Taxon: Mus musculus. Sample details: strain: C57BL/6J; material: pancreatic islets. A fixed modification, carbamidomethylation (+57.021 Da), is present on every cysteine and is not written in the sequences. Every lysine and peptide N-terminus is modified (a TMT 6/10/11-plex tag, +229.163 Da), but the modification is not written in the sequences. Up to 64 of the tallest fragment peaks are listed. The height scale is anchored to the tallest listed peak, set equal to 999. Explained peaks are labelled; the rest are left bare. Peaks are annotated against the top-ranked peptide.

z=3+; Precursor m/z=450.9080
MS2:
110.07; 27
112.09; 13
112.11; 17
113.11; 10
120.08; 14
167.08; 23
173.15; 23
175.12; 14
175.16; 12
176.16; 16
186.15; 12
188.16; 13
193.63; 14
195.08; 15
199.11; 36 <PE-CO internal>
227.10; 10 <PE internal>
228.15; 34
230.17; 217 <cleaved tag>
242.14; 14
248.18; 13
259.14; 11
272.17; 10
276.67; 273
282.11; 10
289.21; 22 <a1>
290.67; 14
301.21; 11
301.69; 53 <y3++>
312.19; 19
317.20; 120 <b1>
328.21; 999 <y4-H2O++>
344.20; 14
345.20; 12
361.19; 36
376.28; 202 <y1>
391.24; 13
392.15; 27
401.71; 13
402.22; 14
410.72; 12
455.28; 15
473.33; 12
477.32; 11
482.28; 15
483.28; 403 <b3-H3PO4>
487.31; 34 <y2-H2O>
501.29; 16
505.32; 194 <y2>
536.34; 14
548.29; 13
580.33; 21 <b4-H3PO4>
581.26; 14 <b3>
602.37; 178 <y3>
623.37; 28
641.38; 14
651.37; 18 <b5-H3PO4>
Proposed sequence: SPS[+79.9663]PAPEK, probability 98%
Modifications: phosphorylation on S3
Molecular formula: C51[13C]8H98N11[15N]2O20P
Theoretical neutral mass: 1349.6998 Da
Precursor mass error: +1.8 ppm
Share of listed intensity explained: 73%
Bonds covered: 5 of 7
Protein's organism: Mus musculus
Neutral mass: 1349.702 Da
Residues whose order the peaks leave open: P2-S3, P4-A5